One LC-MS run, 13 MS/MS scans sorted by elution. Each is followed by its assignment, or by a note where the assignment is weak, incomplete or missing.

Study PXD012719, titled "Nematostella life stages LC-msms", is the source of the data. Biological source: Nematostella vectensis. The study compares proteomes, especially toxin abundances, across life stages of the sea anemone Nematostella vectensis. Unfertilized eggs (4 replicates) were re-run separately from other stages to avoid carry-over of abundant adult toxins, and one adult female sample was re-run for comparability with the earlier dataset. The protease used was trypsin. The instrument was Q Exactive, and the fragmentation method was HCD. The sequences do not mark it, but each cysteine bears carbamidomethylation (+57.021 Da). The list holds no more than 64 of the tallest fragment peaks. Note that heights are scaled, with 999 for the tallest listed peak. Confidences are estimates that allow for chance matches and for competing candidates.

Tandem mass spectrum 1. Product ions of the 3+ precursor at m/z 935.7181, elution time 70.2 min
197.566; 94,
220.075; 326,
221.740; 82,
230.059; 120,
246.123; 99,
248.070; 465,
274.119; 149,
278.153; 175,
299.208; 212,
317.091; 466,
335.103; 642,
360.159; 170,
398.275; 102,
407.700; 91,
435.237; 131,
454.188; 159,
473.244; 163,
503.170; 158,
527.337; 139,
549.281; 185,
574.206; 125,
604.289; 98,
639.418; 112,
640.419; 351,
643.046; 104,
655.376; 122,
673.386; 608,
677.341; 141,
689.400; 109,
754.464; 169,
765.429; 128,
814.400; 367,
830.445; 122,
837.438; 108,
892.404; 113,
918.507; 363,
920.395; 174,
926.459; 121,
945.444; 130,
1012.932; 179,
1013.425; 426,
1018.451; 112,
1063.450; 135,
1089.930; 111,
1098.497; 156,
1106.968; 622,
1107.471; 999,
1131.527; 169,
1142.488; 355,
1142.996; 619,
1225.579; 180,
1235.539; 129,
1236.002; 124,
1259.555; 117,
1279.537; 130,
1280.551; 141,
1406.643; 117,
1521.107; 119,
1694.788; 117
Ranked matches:
1) CSSWASTGECSANFQWMHQNCKK picked at isotope +1 | 0.80
2) CSSWASTGECSAN(deam)FQWMHQNCKK | 0.05
Deamidation and a 13C precursor both add about 1 Da.
Protein match: Metalloendopeptidase (NEMVEDRAFT_v1g98917, A7RZN5)
Peak annotations for the first candidate:
220.075 a2
230.059 b2-H2O
246.123 internal SW-CO
248.070 b2
274.119 internal SW
317.091 b3-H2O
335.103 b3
407.700 y6^2+
435.237 y3
503.170 b4-H2O
549.281 y4
574.206 b5-H2O
677.341 y5
814.400 y6
945.444 y7
1012.932 y16^2+
1013.425 y16^2+ 13C
1063.450 y17^2+
1106.968 y18^2+
1107.471 y18^2+ 13C
1131.527 y8
1142.488 y19^2+
1142.996 y19^2+ 13C
1235.539 y20^2+
1406.643 y10

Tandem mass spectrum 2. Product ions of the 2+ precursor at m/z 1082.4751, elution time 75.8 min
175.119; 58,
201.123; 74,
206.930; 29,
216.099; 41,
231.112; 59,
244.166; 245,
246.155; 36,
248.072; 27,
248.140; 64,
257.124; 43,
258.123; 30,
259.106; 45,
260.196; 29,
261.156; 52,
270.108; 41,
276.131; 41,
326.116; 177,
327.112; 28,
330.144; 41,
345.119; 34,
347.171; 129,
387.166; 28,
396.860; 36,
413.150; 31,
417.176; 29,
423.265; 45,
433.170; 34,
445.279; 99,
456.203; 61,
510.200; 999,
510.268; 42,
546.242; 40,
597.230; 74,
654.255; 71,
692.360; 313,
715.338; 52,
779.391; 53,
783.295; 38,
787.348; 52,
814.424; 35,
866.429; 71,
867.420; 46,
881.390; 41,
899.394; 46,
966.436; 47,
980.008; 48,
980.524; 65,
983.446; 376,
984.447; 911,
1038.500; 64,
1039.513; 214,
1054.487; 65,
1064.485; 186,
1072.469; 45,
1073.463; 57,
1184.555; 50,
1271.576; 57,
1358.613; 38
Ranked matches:
1) QFASQQDSSEGMSSPGDYIK picked at isotope +2 | 0.90
Protein match: Uncharacterized protein (NEMVEDRAFT_v1g171940, A7SLQ1)
Peak annotations:
248.140 a2
258.123 b2-H2O
259.106 b2-NH3
260.196 y2
276.131 b2
330.144 b3-NH3
347.171 b3
417.176 b4-NH3
423.265 y3
692.360 y6
779.391 y7
866.429 y8
1054.487 y10
1072.469 p-H2O^2+

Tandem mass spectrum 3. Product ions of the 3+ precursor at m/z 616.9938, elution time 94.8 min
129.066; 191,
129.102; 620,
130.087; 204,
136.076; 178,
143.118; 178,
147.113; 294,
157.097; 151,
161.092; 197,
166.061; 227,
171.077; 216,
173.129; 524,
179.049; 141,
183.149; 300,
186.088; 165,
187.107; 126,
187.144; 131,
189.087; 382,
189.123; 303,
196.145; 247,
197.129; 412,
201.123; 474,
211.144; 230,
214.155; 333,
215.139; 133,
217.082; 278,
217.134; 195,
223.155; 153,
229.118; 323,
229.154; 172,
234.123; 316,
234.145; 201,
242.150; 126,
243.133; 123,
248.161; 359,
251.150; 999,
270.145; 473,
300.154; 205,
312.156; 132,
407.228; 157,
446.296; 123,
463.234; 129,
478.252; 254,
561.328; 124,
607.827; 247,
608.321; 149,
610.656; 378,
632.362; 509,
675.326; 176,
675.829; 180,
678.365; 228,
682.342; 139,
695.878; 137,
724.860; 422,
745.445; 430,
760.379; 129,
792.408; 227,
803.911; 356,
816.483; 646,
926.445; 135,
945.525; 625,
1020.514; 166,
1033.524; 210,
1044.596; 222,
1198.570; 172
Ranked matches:
1) QISELEKDLNSLTETK picked at isotope +1 | 0.99
Protein match: THO complex subunit 7 homolog (thoc7, A7RX34)
Peak annotations:
129.102 y1-H2O
130.087 y1-NH3
147.113 y1
214.155 a2
242.150 b2
248.161 y2
312.156 b3-NH3
463.234 b8-H2O^2+
478.252 y4
610.656 p-H2O^3+
678.365 y6
682.342 b6-H2O
695.878 y12^2+
792.408 y7
803.911 y14^2+
926.445 b8-NH3
1020.514 y9

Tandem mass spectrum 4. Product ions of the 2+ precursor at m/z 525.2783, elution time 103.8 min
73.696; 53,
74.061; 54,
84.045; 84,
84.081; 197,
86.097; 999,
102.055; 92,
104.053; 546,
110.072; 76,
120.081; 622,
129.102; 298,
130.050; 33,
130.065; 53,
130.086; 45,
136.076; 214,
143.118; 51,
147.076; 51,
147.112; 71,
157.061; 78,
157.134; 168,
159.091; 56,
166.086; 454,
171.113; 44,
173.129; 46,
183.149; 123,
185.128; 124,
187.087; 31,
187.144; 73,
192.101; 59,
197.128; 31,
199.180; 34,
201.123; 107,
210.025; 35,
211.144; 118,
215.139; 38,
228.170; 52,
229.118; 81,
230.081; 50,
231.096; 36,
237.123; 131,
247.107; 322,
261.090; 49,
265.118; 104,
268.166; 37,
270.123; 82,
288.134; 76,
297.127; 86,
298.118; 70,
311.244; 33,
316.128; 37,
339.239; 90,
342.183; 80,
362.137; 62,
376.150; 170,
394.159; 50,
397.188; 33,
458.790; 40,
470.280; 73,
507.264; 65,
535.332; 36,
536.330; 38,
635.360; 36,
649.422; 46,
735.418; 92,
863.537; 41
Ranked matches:
1) EWVKPIMF | 0.70
Peak annotations:
84.045 imm E-H2O
84.081 imm K-NH3
86.097 imm L/I
102.055 a1
104.053 imm M
120.081 imm F
159.091 imm W
166.086 y1
183.149 internal PI-CO
211.144 internal PI
228.170 internal VK
288.134 a2
297.127 y2
298.118 b2-H2O
316.128 b2
339.239 internal KPI
342.183 internal PIM
397.188 b3-H2O
470.280 internal KPIM
507.264 y4
635.360 y5
735.418 b6-H2O

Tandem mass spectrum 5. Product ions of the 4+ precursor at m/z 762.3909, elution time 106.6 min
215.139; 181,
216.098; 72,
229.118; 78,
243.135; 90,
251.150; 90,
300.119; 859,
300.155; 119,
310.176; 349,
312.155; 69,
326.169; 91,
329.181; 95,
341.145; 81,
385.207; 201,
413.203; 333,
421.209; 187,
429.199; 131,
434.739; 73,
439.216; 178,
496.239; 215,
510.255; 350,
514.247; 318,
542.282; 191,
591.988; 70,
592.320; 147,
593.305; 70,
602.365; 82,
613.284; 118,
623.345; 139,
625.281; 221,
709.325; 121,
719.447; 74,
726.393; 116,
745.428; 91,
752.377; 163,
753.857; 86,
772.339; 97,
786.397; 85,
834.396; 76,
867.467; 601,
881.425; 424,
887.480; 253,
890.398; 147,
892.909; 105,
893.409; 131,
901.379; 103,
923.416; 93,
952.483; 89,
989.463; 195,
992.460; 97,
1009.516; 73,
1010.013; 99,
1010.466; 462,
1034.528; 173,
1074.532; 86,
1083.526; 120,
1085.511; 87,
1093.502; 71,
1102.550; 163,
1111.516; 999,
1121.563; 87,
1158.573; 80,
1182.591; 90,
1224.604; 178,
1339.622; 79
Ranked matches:
1) ITEINSQLEEDPSLINKSPYGDGWIVK picked at isotope +1 | 0.90
Protein match: Glycine cleavage system H protein (NEMVEDRAFT_v1g81576, A7RHF2)
Peak annotations:
215.139 b2
326.169 b3-H2O
591.988 y16^3+
592.320 y16^3+ 13C
602.365 y5
786.397 b7
887.480 y16^2+
1009.516 y18^2+
1010.013 y18^2+ 13C
1034.528 y9
1121.563 y10

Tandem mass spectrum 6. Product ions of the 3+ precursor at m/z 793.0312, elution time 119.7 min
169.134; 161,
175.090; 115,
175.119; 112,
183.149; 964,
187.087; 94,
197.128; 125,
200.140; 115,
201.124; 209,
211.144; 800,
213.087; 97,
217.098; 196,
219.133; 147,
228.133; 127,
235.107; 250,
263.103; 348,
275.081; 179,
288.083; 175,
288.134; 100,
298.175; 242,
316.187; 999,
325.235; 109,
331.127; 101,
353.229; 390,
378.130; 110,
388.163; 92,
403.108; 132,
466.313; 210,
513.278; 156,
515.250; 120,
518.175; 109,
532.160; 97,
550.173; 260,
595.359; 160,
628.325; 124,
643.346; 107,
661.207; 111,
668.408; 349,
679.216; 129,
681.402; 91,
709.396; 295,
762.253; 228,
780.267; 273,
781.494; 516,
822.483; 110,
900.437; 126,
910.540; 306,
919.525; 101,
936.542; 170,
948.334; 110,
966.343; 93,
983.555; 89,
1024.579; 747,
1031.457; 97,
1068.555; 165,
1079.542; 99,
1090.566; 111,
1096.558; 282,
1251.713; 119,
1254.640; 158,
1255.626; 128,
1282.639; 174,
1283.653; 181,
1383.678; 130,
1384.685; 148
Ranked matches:
1) FDDGDETWCNLNEIRPVPLS | 0.99
Protein match: Tudor domain-containing protein (NEMVEDRAFT_v1g248415, A7T0X8)
Specificity: one end was not made by the enzyme
Peak annotations:
169.134 internal PV-CO
183.149 internal PL-CO
197.128 internal PV
200.140 internal NL-CO
201.124 y2-H2O
211.144 internal PL
219.133 y2
228.133 internal NL
235.107 a2
263.103 b2
275.081 internal CN
288.083 internal DDG
288.134 internal TW
298.175 y3-H2O
316.187 y3
353.229 internal RPV
378.130 b3
388.163 internal CNL
403.108 internal DDGD
466.313 internal IRPV
513.278 internal NEIR
532.160 b5-H2O
550.173 b5
661.207 b6-H2O
668.408 y6
679.216 b6
762.253 b7-H2O
780.267 b7
781.494 y7
910.540 y8
948.334 b8-H2O
966.343 b8
1024.579 y9
1031.457 b17^2+
1251.713 y11

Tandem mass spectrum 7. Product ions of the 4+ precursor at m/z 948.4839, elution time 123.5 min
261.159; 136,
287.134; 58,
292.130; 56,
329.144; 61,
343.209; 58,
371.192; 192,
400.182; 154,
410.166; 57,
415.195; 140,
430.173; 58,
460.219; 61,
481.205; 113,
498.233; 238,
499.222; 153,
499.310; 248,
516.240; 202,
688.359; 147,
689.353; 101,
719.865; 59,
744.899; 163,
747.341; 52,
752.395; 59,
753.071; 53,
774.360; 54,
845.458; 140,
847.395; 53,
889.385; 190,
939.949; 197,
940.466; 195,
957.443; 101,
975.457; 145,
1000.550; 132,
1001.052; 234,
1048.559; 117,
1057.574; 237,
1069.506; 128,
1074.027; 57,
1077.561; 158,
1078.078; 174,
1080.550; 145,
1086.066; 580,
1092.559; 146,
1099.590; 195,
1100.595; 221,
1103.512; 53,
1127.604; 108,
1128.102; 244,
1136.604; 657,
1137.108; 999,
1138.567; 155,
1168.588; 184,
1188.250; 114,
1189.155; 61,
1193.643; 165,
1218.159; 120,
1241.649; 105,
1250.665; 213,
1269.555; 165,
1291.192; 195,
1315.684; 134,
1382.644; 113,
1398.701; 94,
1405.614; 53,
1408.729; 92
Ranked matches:
1) AGSAQTPAYQWQDITGNTPLTVIGANASFTIDRPAR picked at isotope +2 | 0.90
Peak annotations:
287.134 b4
292.130 internal YQ
343.209 y3
415.195 b5
430.173 internal WQD
460.219 internal PAYQ
498.233 b6-H2O
499.222 b6-NH3
499.310 y4
516.240 b6
688.359 y13^2+
744.899 y14^2+
774.360 internal PAYQWQ
847.395 b9
957.443 b10-H2O
975.457 b10
1000.550 y19^2+
1001.052 y19^2+ 13C
1048.559 y20-H2O^2+
1057.574 y20^2+
1077.561 y21-NH3^2+
1127.604 y22-H2O^2+
1128.102 y22-NH3^2+
1136.604 y22^2+
1137.108 y22^2+ 13C
1241.649 y24-H2O^2+
1250.665 y24^2+

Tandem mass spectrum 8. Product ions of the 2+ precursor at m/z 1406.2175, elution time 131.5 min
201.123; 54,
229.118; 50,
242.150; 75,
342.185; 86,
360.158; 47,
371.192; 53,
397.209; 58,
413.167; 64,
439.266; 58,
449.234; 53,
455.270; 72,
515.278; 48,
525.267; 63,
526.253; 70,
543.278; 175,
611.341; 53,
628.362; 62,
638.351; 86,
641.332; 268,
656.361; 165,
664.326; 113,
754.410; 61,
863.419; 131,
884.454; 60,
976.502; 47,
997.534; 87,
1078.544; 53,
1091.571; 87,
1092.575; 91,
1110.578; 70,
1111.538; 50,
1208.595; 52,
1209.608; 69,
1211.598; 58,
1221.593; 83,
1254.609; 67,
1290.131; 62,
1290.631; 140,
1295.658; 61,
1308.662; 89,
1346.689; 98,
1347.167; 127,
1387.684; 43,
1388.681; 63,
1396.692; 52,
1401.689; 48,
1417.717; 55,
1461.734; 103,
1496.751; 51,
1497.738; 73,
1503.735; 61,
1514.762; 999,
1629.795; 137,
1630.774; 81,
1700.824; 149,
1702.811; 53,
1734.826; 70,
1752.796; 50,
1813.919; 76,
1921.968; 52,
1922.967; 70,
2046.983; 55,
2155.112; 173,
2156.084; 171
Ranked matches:
1) IQETALPMLLADPPVNMIAQSQSGTGK picked at isotope +1 | 0.90
Protein match: RNA helicase (NEMVEDRAFT_v1g89179, A7RPJ2)
Peak annotations:
242.150 b2
342.185 internal LPM
371.192 b3
397.209 internal LADP
449.234 y5
455.270 internal LPML
525.267 b5-H2O
526.253 b5-NH3
543.278 b5
628.362 a6
638.351 b6-H2O
641.332 internal PMLLAD
656.361 b6
664.326 y7
863.419 y9
884.454 b8
976.502 y10
997.534 b9
1221.593 y12
1417.717 y14
1496.751 y15-H2O
1497.738 y15-NH3
1514.762 y15
1629.795 y16
1700.824 y17
1813.919 y18
2155.112 y21

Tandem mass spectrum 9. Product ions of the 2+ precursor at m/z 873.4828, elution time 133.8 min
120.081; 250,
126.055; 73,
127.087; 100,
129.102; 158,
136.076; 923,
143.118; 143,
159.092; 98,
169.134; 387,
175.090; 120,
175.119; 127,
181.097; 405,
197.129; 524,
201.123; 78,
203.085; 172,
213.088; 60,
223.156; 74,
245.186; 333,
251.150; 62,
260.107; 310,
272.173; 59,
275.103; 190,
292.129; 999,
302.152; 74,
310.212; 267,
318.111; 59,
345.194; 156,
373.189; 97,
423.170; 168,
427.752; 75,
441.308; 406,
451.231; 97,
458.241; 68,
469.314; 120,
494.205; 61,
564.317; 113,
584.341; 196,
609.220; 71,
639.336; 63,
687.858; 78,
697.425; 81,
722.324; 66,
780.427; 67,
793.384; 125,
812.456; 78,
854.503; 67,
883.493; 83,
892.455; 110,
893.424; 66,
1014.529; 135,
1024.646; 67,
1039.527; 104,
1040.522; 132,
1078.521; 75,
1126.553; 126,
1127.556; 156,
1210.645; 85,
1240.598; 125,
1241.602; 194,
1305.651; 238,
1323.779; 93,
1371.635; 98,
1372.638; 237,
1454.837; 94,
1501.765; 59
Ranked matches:
1) YQMADIDKIGGLPVLL | 0.80
Peak annotations:
136.076 imm Y
245.186 y2
275.103 b2-NH3
292.129 b2
310.212 internal LPV
318.111 internal MAD
423.170 b3
441.308 y4
494.205 b4
722.324 b6
1024.646 y10
1078.521 b9
1305.651 b12
1323.779 y13
1454.837 y14
1501.765 b14

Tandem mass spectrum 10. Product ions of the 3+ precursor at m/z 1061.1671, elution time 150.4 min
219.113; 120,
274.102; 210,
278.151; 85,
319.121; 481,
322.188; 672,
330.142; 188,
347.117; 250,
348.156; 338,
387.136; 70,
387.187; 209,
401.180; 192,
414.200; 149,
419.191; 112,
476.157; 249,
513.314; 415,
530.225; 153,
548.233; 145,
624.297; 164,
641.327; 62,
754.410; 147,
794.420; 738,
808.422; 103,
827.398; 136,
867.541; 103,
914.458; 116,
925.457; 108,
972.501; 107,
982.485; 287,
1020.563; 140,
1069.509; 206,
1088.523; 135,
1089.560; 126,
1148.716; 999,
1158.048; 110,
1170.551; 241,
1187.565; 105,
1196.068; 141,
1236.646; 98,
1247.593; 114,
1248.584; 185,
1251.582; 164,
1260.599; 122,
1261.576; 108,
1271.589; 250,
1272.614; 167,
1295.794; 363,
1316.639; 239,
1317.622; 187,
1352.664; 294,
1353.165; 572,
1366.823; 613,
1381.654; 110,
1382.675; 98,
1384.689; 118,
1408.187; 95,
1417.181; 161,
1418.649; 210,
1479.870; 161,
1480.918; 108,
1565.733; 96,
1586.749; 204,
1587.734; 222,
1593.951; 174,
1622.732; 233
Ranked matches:
1) EAFAELQTDMTDLKSDLTTSGMPFLDFR picked at isotope +2 | 0.90
Peak annotations:
219.113 y3^2+
322.188 y2
330.142 b3-H2O
348.156 b3
401.180 b4-H2O
419.191 b4
530.225 b5-H2O
548.233 b5
794.420 y6
914.458 y16^2+
925.457 y7
982.485 y8
1069.509 y9
1170.551 y10
1187.565 y21-NH3^2+
1196.068 y21^2+
1251.582 y22-NH3^2+
1271.589 y11
1316.639 y23^2+
1384.689 y12
1408.187 y25-NH3^2+
1586.749 y14

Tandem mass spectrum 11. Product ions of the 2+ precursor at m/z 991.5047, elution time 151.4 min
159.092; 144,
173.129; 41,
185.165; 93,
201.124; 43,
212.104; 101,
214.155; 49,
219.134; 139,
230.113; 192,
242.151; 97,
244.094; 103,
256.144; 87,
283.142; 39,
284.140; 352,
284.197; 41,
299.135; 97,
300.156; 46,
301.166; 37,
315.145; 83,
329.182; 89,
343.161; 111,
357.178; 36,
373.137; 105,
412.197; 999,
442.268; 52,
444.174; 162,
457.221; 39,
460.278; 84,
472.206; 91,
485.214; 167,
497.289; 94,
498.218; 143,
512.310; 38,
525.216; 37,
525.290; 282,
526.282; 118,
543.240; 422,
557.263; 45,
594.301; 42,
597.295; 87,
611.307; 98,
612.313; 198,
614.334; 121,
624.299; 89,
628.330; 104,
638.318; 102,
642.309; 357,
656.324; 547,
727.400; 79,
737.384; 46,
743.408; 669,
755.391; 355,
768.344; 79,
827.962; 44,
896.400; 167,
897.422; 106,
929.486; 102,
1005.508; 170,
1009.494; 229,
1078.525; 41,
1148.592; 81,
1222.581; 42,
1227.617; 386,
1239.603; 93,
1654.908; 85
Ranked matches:
1) IVGGEEAVPNSWPWQLSL | 0.90
Protein match: Peptidase S1 domain-containing protein (NEMVEDRAFT_v1g209768, A7SBN1)
Specificity: one end was not made by the enzyme
Peak annotations:
159.092 imm W
185.165 a2
201.124 y2-H2O
219.134 y2
244.094 internal GGE
299.135 internal PNS
300.156 internal EAV
329.182 internal QLS
343.161 internal VGGE
373.137 internal GGEE
412.197 internal PWQ
442.268 y4-H2O
460.278 y4
485.214 internal PNSW
612.313 internal PWQLS
628.330 a7
638.318 b7-H2O
656.324 b7
727.400 a8
737.384 b8-H2O
743.408 y6
755.391 b8
768.344 internal PNSWPW
929.486 y7
1222.581 b12-NH3
1227.617 y10
1239.603 b12

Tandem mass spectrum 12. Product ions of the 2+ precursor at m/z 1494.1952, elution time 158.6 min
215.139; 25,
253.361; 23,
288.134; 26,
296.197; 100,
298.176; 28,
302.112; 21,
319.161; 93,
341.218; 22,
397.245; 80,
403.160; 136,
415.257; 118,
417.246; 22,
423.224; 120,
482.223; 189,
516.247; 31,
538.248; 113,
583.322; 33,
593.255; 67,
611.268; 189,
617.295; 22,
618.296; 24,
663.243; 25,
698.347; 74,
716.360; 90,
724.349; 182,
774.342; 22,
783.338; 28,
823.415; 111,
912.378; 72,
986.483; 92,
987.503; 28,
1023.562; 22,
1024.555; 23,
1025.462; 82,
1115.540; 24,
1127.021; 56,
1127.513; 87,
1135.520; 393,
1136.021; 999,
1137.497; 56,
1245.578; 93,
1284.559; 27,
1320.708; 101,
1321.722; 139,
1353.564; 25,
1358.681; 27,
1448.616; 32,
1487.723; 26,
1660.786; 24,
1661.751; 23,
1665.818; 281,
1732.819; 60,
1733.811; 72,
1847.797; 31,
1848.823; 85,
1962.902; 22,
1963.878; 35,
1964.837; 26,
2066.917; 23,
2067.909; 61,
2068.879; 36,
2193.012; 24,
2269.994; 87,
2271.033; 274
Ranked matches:
1) VTLTWDPPIDDGGMEIMQYVIEYDGK picked at isotope +2 | 0.95
Protein match: Uncharacterized protein (NEMVEDRAFT_v1g241557, A7RYG4)
Peak annotations:
296.197 b3-H2O
319.161 y3
397.245 b4-H2O
403.160 internal TWD
415.257 b4
423.224 internal DPPI
482.223 y4
516.247 internal LTWD
538.248 internal PPIDD
583.322 b5-H2O
593.255 y5-H2O
611.268 y5
698.347 b6-H2O
716.360 b6
724.349 y6
823.415 y7
986.483 y8
1023.562 b9
1127.021 y20-NH3^2+
1127.513 y20-NH3^2+ 13C
1135.520 y20^2+
1136.021 y20^2+ 13C
1245.578 y10
1358.681 y11
1487.723 y12
1732.819 y15
1733.811 y15 13C
1847.797 y16
2269.994 y20

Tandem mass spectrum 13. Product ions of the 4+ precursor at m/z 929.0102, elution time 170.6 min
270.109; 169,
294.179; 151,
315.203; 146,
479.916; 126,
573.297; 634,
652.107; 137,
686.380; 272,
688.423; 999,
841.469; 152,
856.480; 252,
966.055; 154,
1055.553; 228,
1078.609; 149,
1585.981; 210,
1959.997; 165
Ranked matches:
1) LGTEVELVDVGTETLPDGSTLPLPPVLLGILGSNPAK picked at isotope +1 | 0.90
Protein match: Peptidase M20 dimerisation domain-containing protein (NEMVEDRAFT_v1g183701, A7RZC0)
Peak annotations:
270.109 internal PDG
294.179 internal PPV
315.203 y3
573.297 y6
686.380 y7
688.423 y14^2+
841.469 b8
856.480 y9
1055.553 b10
1078.609 y22^2+
1585.981 y16